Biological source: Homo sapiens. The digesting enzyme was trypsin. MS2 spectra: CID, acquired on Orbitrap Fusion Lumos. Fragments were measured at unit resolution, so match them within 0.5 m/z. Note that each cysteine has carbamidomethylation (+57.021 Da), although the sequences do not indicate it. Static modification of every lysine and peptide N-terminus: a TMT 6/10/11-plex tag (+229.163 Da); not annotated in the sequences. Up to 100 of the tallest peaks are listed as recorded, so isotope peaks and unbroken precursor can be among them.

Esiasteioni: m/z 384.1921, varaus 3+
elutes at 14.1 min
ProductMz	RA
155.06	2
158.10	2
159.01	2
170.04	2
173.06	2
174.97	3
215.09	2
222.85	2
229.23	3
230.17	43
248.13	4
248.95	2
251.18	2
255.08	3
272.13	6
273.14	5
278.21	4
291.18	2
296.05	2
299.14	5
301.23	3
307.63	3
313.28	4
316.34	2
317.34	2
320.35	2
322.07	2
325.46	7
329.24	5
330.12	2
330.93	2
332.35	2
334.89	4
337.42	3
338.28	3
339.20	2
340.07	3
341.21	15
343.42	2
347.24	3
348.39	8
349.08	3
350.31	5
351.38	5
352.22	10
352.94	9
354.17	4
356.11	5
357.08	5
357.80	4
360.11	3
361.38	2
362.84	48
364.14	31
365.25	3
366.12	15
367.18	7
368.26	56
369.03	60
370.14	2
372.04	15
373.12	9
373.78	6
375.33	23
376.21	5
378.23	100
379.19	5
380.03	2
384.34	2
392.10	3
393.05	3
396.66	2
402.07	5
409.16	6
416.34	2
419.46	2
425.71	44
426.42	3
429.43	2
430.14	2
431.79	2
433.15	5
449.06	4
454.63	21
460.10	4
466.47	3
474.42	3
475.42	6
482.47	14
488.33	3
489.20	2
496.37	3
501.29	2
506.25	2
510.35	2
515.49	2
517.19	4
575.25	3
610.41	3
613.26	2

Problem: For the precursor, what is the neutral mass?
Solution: It is 1149.554 Da, since (m/z − 1.00728) × 3 gives that value.

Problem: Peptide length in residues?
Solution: 7 amino acid residues.

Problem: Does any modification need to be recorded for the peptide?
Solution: No, none.

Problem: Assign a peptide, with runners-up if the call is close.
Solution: SHTFNCR (probable)

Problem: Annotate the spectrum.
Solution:
| m/z | ion |
|---|---|
| 378.23 | parent-H2O+++ |

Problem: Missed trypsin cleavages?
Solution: No.

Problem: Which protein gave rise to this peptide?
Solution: Nuclear receptor coactivator 1 (NCOA1, Q15788), residues 192 to 198; it is shared, with other genes numbering 2.